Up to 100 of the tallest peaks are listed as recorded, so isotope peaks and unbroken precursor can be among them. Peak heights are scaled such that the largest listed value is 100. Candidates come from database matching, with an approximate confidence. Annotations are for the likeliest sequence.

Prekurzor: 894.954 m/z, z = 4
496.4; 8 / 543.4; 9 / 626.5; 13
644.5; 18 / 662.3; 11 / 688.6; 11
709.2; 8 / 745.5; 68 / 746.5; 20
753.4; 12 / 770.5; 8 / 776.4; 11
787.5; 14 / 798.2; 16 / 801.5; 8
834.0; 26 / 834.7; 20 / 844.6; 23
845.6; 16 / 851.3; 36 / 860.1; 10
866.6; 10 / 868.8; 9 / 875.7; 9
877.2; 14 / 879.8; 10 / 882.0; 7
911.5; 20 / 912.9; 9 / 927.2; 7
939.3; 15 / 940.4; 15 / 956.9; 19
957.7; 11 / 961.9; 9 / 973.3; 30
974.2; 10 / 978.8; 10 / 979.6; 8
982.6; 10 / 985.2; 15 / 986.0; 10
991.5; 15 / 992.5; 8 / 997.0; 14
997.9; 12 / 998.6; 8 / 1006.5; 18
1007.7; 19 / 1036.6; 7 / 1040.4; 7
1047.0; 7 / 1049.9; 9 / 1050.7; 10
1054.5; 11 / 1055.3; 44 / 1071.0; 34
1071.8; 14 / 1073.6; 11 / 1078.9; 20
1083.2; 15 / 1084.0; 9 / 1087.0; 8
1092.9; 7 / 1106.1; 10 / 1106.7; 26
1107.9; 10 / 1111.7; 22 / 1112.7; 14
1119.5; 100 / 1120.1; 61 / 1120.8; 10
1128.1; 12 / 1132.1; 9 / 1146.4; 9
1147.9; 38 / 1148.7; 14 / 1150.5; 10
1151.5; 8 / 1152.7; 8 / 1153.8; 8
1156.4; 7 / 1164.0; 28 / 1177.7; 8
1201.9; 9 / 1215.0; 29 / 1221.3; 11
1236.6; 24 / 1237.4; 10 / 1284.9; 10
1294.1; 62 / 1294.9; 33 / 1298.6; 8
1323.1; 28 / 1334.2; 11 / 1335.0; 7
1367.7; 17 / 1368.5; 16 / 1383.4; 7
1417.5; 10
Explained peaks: y8(2+) at 496.4, y4 at 543.4, y5 at 644.5, y6 at 745.5, y6 iso1 at 746.5, y7 at 844.6, y7 iso1 at 845.6, b17(2+) at 851.3, b8 at 911.5, b19(2+) at 956.9, y27(3+) at 973.3, b9 at 982.6, y17-H2O(2+) at 998.6, y17(2+) at 1007.7, y19(2+) at 1092.9, y9 at 1106.7, y9 iso1 at 1107.9, b22(2+) at 1119.5, b11 at 1152.7, y10 at 1177.7, b25(2+) at 1294.1, y24(2+) at 1298.6
Rank 1: LMVDMAHIAGLVAAGLHPNPVEYADFVTTTTH(+57.02)K (moderate)

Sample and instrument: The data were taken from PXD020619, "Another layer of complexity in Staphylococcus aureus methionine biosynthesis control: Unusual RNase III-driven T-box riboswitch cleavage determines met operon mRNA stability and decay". This sample is of Staphylococcus aureus subsp. aureus str. Newman origin. Experimental condition: strain: Newman; material: cells; medium: chemically defined medium without methionine; treatment: methionine addition after methionine deprivation; dose: 10 mM methionine; time: 240 min after methionine addition; method: Orbitrap Elite, label-free. Digested with trypsin. The spectra were recorded with CID fragmentation. Expect fragment mass errors of up to 0.5 m/z.